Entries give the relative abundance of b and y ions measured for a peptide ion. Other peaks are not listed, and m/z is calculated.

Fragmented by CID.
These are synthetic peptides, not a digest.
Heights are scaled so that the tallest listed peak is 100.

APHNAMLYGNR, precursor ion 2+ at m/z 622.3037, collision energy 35
491.236 : 1 b_5
509.247 : 2 y_4
538.259 : 100 y_9²⁺
586.785 : 2 y_10²⁺
735.361 : 1 b_7
753.371 : 3 y_6
824.408 : 4 y_7
938.451 : 5 y_8
1075.510 : 1 y_9

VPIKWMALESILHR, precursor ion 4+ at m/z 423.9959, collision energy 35
175.119 : 2 y_1
197.128 : 1 b_2
213.135 : 1 y_3²⁺
312.178 : 3 y_2
313.193 : 2 y_5²⁺
378.217 : 3 b_6²⁺
413.736 : 1 b_7²⁺
434.256 : 3 y_7²⁺
461.924 : 2 y_11³⁺
470.278 : 5 b_8²⁺
499.618 : 18 y_12³⁺
531.969 : 100 y_13³⁺
535.295 : 2 y_9²⁺
578.315 : 3 b_10²⁺
625.378 : 2 y_5
628.334 : 3 y_10²⁺
692.382 : 3 y_11²⁺

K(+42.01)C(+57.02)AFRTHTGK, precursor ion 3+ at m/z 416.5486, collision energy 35
147.113 : 5 y_1
201.594 : 2 b_3²⁺
204.134 : 5 y_2
272.148 : 1 y_5²⁺
305.182 : 11 y_3
331.143 : 13 b_2
350.198 : 8 y_6²⁺
353.179 : 9 b_5²⁺
402.181 : 25 b_3
423.733 : 7 y_7²⁺
442.241 : 6 y_4
459.251 : 100 y_8²⁺
472.232 : 15 b_7²⁺
522.756 : 10 b_8²⁺
539.267 : 57 y_9²⁺
543.289 : 10 y_5
549.249 : 1 b_4
551.267 : 28 b_9²⁺
806.398 : 1 b_6

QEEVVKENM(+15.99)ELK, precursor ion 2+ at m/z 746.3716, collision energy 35
260.197 : 12 y_2
387.151 : 12 b_3
486.219 : 12 b_4
585.288 : 25 b_5
617.821 : 62 y_10²⁺
650.318 : 50 y_5
673.319 : 12 b_11²⁺
682.342 : 12 y_11²⁺
779.360 : 62 y_6
907.455 : 100 y_7
1006.524 : 62 y_8
1105.592 : 25 y_9
1232.546 : 12 b_10
1234.635 : 12 y_10

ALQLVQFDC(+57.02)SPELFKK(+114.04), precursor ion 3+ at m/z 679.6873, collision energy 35
261.156 : 4 y_1
313.187 : 15 b_3
389.251 : 9 y_2
389.727 : 3 y_5²⁺
426.271 : 14 b_4
438.253 : 31 y_6²⁺
481.769 : 7 y_7²⁺
525.340 : 24 b_5
536.319 : 13 y_3
561.784 : 7 y_8²⁺
619.298 : 16 y_9²⁺
649.403 : 8 y_4
653.398 : 8 b_6
692.832 : 12 y_10²⁺
756.861 : 59 y_11²⁺
778.446 : 2 y_5
800.466 : 7 b_7
806.395 : 42 y_12²⁺
862.937 : 39 y_13²⁺
875.499 : 17 y_6
915.493 : 2 b_8
926.967 : 100 y_14²⁺
962.531 : 4 y_7
1075.524 : 1 b_9
1122.561 : 1 y_8
1162.556 : 4 b_10
1388.651 : 1 b_12

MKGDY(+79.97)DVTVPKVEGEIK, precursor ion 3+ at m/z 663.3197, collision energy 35
260.197 : 18 y_2
432.191 : 2 b_4
446.261 : 5 y_4
450.263 : 31 y_8²⁺
499.798 : 6 y_9²⁺
550.322 : 3 y_10²⁺
575.304 : 4 y_5
599.856 : 15 y_11²⁺
657.369 : 2 y_12²⁺
674.372 : 6 y_6
675.221 : 3 b_5
771.849 : 2 b_13²⁺
778.884 : 8 y_13²⁺
790.248 : 7 b_6
802.467 : 3 y_7
836.398 : 4 y_14²⁺
864.881 : 100 b_15²⁺
889.316 : 5 b_7
899.520 : 37 y_8
921.423 : 4 b_16²⁺
928.956 : 5 y_16²⁺
990.364 : 10 b_8
998.588 : 3 y_9
1089.432 : 24 b_9
1099.636 : 2 y_10

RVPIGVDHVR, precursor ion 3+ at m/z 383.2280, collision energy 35
175.119 : 11 y_1
177.118 : 11 b_3²⁺
206.127 : 35 y_3²⁺
233.660 : 1 b_4²⁺
256.177 : 40 b_2
262.171 : 6 b_5²⁺
263.640 : 32 y_4²⁺
274.187 : 25 y_2
311.705 : 3 b_6²⁺
313.174 : 18 y_5²⁺
341.685 : 34 y_6²⁺
353.230 : 5 b_3
411.246 : 41 y_3
437.748 : 12 b_8²⁺
446.754 : 9 y_8²⁺
466.314 : 29 b_4
487.283 : 6 b_9²⁺
496.288 : 3 y_9²⁺
523.335 : 100 b_5
526.273 : 89 y_4
622.404 : 16 b_6
625.342 : 8 y_5
682.363 : 31 y_6
737.430 : 16 b_7
892.500 : 1 y_8

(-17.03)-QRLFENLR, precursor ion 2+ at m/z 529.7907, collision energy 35
175.119 : 26 y_1
268.140 : 56 b_2
288.203 : 29 y_2
329.171 : 2 b_5²⁺
339.682 : 4 y_5²⁺
381.224 : 14 b_3
386.193 : 4 b_6²⁺
396.224 : 3 y_6²⁺
402.246 : 80 y_3
442.735 : 5 b_7²⁺
474.275 : 2 y_7²⁺
657.336 : 63 b_5
678.357 : 65 y_5
771.378 : 72 b_6
791.441 : 100 y_6
884.462 : 43 b_7

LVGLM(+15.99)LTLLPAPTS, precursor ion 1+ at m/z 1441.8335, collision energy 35
472.240 : 11 y_5
530.301 : 1 b_5
585.324 : 3 y_6
643.385 : 1 b_6
698.408 : 2 y_7
744.432 : 6 b_7
799.456 : 2 y_8
857.516 : 32 b_8
912.540 : 1 y_9
970.601 : 100 b_9
1059.575 : 1 y_10
1067.653 : 3 b_10
1138.690 : 18 b_11
1229.681 : 2 y_12
1336.791 : 6 b_13

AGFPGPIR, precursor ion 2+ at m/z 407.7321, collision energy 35
175.119 : 3 y_1
270.169 : 59 y_5²⁺
276.134 : 36 b_3
288.203 : 3 y_2
343.703 : 32 y_6²⁺
372.214 : 1 y_7²⁺
373.187 : 4 b_4
385.256 : 4 y_3
430.208 : 2 b_5
442.277 : 7 y_4
539.330 : 100 y_5
640.345 : 2 b_7